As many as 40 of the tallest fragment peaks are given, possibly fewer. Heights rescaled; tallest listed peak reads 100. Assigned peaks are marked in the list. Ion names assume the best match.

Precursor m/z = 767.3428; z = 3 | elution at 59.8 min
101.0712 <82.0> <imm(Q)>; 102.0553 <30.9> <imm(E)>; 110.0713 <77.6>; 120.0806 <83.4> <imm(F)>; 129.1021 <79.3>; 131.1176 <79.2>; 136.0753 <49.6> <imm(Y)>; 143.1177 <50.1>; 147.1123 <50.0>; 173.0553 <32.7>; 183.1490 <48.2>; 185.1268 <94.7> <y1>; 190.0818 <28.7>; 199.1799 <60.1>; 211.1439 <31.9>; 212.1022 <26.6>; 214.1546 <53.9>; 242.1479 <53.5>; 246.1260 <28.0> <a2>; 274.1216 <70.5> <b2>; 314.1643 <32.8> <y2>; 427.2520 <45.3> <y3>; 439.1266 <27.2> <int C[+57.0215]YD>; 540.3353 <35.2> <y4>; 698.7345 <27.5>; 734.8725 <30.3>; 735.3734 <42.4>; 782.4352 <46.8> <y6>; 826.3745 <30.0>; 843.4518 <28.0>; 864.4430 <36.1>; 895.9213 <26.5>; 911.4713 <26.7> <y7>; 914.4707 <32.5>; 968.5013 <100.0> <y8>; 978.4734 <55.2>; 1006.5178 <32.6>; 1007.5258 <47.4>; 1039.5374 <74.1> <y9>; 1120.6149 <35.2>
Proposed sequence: LC[+57.0215]YDAFTENM[+15.9949]AGENQLLER[+10.0083]
How sure: 99%
Formula: C90[13C]6H148N22[15N]4O35S2
Share of listed intensity explained: 43%
Bond coverage: 9 of 18
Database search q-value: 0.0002
From protein: DNA-dependent protein kinase catalytic subunit (PRKDC, P78527)
Protein's organism: Homo sapiens
Observed mass: 2299.007 Da
Stretches of unproven order: L1-C2, Y3-M10, N14-Q15

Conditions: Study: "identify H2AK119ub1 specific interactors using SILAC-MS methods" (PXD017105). Sample organism: Homo sapiens. Conditions of this sample: strain: HEK293T; material: nuclear extract pull-down; extract: mononucleosome pull-down, in-gel digest; bait: H2AK119ub1 mononucleosome and unmodified H2A mononucleosome mixed. Enzyme used for proteolysis: trypsin. Fragment spectra were generated by HCD and measured on Q Exactive.